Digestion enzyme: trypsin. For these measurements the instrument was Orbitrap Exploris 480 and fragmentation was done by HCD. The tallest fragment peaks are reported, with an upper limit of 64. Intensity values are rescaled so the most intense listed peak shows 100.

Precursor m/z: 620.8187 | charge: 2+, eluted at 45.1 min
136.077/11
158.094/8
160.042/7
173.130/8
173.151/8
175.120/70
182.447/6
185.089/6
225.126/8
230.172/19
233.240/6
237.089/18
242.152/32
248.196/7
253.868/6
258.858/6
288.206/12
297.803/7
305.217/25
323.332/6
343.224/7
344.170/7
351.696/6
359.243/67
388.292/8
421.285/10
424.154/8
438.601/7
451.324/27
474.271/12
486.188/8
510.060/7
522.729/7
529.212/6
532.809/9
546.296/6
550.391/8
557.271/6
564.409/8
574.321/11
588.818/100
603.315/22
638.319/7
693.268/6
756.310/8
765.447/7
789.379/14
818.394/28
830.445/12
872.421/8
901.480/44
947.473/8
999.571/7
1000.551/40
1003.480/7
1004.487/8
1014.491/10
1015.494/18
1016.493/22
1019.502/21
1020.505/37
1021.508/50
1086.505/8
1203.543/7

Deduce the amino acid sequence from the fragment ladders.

A precursor at m/z 620.8187 with charge 2+ means a neutral mass of 1239.623 Da.

The y series is read from the C-terminus and starts from water plus a proton (19.018):
y1 175.120: +156.102 = R
y2 288.206: +113.086 = L/I
y3 359.243: +71.037 = A
y4 474.271: +115.028 = D
y5 603.315: +129.044 = E
y(n) 789.379: +186.064 = a gap, perhaps W, or A + D, or E + G
Difference between MH+ and the last y ion: 451.25 = M(+15.99) with the terminal +304.21

So far the sequence reads (+304.21)-M(+15.99){186.064}EDALR, with masses in place of the unread parts. Read L as L or I.

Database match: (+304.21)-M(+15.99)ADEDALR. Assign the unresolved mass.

186.064 = AD (calculated 186.064)
Whole peptide: calculated 1239.609 Da, measured 1239.623.

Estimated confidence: 99%
Peaks accounted for: y(1)-NH3 (158.094) | y(1) (175.120) | y(2) (288.206) | intact tag (305.217) | y(3) (359.243) | y(4) (474.271) | b(3)-CH4SO (574.321) | parent-CH4SO 2+ (588.818) | y(5) (603.315) | b(3) (638.319) | y(7) (789.379) | b(5)-CH4SO (818.394)